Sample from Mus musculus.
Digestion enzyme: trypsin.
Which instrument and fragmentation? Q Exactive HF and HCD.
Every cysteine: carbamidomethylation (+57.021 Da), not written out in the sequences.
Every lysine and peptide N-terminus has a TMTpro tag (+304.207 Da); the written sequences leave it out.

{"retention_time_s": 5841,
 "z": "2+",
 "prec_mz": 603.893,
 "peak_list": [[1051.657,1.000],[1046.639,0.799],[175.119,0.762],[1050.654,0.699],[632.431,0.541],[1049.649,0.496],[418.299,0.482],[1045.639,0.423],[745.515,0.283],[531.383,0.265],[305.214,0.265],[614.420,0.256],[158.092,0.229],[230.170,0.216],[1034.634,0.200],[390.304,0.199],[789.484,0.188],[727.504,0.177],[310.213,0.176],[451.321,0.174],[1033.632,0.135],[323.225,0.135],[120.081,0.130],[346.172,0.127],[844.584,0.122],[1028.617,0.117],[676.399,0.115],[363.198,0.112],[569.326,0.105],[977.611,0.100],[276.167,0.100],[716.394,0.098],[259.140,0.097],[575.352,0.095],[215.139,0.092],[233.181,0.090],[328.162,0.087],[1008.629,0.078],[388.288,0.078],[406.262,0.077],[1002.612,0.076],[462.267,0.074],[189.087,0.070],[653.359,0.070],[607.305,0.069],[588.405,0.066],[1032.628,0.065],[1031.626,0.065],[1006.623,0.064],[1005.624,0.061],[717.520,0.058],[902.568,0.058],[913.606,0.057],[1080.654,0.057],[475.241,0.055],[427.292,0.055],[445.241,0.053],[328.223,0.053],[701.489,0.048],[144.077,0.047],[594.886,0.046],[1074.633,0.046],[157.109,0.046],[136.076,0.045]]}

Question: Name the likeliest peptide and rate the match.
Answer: LLTLVSTR
Confidence: 99%

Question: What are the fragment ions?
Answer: 175.12 is y1, 276.17 is y2, 363.20 is y3, 462.27 is y4, 575.35 is y5, 676.40 is y6, 789.48 is y7, 418.30 is b1, 531.38 is b2, 632.43 is b3, 745.52 is b4, 844.58 is b5, 157.11 is y1-H2O, 158.09 is y1-NH3, 259.14 is y2-NH3, 346.17 is y3-NH3, 445.24 is y4-NH3, 614.42 is b3-H2O, 727.50 is b4-H2O, 913.61 is b6-H2O, 390.30 is a1, 717.52 is a4, 594.89 is precursor-H2O^2, 310.21 is int(LTL-H2O), 328.22 is int(LTL), 427.29 is int(LTLV), 305.21 is cleaved tag

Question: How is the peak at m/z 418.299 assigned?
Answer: What appears at m/z 418.299 is b1, namely the first residue (L), charge 1+.

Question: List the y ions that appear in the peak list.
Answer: y1, y2, y3, y4, y5, y6 and y7.

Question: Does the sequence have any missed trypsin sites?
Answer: Zero.